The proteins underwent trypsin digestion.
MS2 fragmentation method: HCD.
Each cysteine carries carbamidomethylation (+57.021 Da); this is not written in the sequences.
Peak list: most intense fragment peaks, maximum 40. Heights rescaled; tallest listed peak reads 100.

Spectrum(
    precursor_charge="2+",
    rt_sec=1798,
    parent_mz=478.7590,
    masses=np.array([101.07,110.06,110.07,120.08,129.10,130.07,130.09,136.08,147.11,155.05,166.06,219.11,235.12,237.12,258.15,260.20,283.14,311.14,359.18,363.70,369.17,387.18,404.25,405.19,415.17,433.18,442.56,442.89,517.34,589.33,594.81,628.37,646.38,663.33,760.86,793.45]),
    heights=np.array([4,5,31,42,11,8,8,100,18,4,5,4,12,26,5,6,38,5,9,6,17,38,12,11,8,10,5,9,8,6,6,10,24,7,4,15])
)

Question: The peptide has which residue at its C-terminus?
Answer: Lysine, K.

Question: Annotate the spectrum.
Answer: 120.08: immonium F, 129.10: y1-H2O, 130.09: y1-NH3, 136.08: immonium Y, 147.11: y1, 258.15: internal IGS, 260.20: y2, 283.14: a2, 311.14: b2, 404.25: y4, 517.34: y5, 628.37: y6-H2O, 646.38: y6, 793.45: y7

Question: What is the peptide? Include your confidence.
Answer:
- YFEIGSLK, probability 99%

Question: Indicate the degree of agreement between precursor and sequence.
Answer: Expected m/z 478.7580; deviation +2.1 ppm.

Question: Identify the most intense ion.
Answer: Assignment for m/z 136.08: immonium Y, i.e. the immonium ion of tyrosine.